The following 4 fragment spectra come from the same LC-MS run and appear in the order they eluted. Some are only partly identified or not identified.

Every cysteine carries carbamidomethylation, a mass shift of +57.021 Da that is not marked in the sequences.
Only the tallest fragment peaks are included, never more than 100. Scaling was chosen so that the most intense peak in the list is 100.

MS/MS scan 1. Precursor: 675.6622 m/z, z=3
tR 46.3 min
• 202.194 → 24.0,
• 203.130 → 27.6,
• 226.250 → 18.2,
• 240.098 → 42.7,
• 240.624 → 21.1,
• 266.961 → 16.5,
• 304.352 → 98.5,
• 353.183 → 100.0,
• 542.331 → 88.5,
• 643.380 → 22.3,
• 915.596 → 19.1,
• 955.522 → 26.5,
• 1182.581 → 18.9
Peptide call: (pyro)-QQLAQQM(ox)ENPSQTPGQIK
Estimated confidence: 0.90
Not ruled out: -
Peak assignments:
542.331  y5
643.380  y6
955.522  y9
240.098  b2
353.183  b3

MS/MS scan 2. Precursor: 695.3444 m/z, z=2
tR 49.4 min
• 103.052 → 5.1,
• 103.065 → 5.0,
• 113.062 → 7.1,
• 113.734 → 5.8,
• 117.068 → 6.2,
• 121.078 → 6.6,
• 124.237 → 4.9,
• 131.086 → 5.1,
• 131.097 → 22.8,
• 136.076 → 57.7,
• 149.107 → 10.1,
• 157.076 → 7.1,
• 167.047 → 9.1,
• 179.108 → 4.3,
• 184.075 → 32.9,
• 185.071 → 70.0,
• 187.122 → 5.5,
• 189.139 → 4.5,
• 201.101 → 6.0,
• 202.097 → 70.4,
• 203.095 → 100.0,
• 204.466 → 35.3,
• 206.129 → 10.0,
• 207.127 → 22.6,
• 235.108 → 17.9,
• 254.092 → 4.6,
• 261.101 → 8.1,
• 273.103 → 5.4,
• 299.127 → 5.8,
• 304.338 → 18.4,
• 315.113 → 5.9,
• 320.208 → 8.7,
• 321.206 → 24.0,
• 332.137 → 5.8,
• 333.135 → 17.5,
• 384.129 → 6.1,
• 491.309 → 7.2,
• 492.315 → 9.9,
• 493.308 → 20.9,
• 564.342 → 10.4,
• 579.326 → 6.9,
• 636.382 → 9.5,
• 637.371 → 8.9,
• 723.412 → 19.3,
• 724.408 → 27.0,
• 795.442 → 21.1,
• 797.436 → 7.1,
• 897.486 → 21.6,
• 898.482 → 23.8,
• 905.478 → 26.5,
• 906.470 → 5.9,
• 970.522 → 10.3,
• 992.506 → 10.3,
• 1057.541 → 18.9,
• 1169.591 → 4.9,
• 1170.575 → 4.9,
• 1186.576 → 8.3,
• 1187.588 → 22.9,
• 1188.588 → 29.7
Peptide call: AYYSPTQGIAYR
Estimated confidence: 0.70
Not ruled out: -
Peak assignments:
579.326  y5
905.478  y8
992.506  y9
235.108  b2
136.076  Y immonium

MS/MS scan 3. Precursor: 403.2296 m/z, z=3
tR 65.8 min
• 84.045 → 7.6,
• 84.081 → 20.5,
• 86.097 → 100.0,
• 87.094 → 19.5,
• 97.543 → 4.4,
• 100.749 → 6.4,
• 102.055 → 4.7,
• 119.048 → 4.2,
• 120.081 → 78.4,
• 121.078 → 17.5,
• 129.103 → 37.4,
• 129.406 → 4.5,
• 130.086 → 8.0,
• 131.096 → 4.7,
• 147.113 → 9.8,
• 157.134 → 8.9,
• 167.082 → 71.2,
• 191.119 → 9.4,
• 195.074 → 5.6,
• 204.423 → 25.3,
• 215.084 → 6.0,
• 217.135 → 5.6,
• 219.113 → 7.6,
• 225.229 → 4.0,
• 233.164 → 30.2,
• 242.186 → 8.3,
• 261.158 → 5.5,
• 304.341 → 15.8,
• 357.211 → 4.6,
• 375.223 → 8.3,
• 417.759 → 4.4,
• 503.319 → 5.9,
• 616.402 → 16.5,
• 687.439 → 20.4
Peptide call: EMLFALKLDK
Estimated confidence: 0.95
Not ruled out: -
Peak assignments:
147.113  y1
375.223  y3
503.319  y4
616.402  y5
687.439  y6
417.759  y7++
129.103  y1-H2O
130.086  y1-NH3
357.211  y3-H2O
102.055  a1
191.119  int FA-CO
219.113  int FA
233.164  int LF-CO
242.186  int LK
261.158  int LF
84.045  E-H2O immonium
84.081  K-NH3 immonium
86.097  L/I immonium
120.081  F immonium

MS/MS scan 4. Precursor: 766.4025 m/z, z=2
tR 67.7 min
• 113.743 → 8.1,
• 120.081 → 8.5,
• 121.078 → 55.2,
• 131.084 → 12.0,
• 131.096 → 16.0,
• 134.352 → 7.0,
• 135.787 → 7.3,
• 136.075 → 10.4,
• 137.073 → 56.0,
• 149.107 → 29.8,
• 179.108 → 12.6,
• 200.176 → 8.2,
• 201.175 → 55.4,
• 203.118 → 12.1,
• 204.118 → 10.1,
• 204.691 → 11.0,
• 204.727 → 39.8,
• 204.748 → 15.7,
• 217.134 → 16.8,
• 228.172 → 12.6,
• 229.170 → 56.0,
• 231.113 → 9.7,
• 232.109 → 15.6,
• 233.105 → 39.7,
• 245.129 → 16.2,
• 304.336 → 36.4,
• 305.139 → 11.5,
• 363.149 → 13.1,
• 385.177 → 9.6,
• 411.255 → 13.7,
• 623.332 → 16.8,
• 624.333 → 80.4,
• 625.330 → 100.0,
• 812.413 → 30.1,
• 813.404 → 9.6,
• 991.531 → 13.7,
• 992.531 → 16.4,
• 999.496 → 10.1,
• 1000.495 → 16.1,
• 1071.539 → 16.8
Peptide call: no peptide assigned

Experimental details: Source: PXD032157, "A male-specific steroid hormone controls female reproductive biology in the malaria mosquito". Organism of origin: Anopheles gambiae str. PEST. Atria dissected in ammonium bicarbonate, split into supernatant and pellet; RapiGest, DTT/iodoacetamide, trypsin digestion, MCX SPE; 180-min nanoLC-MS/MS DDA on C12 column, Q Exactive HF; two analytical replicates; NSAF quantification. Experimental condition: material: female atrium (lower reproductive tract); treatment: mated to unlabelled male; time: 24 hours post-mating; extract: pellet (insoluble fraction). Proteins were cut into peptides with trypsin. Tandem mass spectra were obtained on Q Exactive HF by means of HCD fragmentation.